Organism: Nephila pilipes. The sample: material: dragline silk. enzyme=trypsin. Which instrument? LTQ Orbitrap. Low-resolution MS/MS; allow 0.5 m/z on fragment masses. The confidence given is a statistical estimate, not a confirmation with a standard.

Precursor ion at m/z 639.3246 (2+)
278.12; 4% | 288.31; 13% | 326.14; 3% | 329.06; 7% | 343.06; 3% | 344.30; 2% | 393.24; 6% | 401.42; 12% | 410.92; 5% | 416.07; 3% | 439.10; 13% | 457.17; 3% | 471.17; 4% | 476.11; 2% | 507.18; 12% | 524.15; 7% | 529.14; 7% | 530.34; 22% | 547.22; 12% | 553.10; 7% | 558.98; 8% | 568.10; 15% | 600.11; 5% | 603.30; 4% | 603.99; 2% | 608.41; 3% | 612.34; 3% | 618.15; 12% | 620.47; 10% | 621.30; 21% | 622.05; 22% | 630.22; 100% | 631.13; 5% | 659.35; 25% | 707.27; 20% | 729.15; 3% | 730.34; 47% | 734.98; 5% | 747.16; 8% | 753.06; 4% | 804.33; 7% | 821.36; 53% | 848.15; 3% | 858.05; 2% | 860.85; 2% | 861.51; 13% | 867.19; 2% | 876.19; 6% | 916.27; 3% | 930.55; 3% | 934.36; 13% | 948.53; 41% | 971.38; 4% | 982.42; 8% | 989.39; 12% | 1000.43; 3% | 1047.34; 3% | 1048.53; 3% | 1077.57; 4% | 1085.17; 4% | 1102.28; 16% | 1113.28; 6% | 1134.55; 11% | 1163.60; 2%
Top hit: Q[+0.9840]TLINSINDMK
Est. probability: 0.99
Other contenders: nothing close
Modifications: deamidation on Q1
Formula: C53H92N14O20S
Calculated mass: 1276.6333 Da
Explained intensity: 38%
Bonds covered: 7 of 10
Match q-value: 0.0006
Taxon: Nephila pilipes
Order not shown by the fragments: Q1-L3, M10-K11
Fragment matches: 278.12 -> y2, 326.14 -> b3-H2O, 393.24 -> y3, 439.10 -> b4-H2O, 457.17 -> b4, 507.18 -> y4, 603.30 -> y5-NH3, 620.47 -> y5, 630.22 -> p-H2O^2, 707.27 -> y6, 804.33 -> y7-NH3, 821.36 -> y7, 934.36 -> y8, 982.42 -> b9-H2O, 1000.43 -> b9